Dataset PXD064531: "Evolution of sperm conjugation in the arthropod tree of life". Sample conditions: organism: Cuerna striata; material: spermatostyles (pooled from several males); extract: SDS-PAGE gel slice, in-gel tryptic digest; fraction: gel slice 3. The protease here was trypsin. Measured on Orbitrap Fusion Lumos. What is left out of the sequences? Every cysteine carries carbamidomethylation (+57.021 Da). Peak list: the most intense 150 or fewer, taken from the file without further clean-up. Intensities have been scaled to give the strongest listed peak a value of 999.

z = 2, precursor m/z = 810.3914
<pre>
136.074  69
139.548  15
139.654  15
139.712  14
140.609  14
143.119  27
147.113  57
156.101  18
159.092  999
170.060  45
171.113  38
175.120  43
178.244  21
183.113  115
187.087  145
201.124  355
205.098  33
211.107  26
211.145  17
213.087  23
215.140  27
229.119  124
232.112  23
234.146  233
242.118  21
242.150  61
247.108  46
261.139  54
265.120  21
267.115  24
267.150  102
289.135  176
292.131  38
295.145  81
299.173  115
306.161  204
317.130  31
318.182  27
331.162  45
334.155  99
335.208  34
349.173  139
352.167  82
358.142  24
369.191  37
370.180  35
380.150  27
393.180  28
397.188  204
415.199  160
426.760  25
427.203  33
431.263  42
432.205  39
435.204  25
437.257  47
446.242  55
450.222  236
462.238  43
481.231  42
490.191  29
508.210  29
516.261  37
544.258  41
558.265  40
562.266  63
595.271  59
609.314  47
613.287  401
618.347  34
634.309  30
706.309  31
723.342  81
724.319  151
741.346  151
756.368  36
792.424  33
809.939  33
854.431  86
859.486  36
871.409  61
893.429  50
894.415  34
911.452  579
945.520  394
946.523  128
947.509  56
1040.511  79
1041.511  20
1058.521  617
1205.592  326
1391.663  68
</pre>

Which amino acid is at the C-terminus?
K (lysine).

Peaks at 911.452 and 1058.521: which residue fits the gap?
With a residue mass of 147.068, phenylalanine (F) matches the gap of 147.069.

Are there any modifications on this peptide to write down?
No, none to report.

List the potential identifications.
1. EVWFFGLQYTDSK (0.99)

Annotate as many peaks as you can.
147.113,y(1)
234.146,y(2)
349.173,y(3)
450.222,y(4)
613.287,y(5)
741.346,y(6)
854.431,y(7)
911.452,y(8)
1058.521,y(9)
1205.592,y(10)
1391.663,y(11)
229.119,b(2)
415.199,b(3)
562.266,b(4)
331.162,y(3)-H2O
432.205,y(4)-H2O
595.271,y(5)-H2O
723.342,y(6)-H2O
724.319,y(6)-NH3
894.415,y(8)-NH3
1040.511,y(9)-H2O
211.107,b(2)-H2O
397.188,b(3)-H2O
544.258,b(4)-H2O
201.124,a(2)
143.119,internal GL-CO
171.113,internal GL
205.098,internal FG
242.150,internal LQ
247.108,internal YT-H2O
265.120,internal YT
267.150,internal FF-CO
292.131,internal QY
295.145,internal FF
299.173,internal GLQ
306.161,internal WF-CO
318.182,internal FGL
334.155,internal WF
352.167,internal FFG
380.150,internal YTD
393.180,internal QYT
446.242,internal FGLQ
462.238,internal GLQY
136.074,immonium Y
159.092,immonium W
1041.511,y(9)-H2O isotope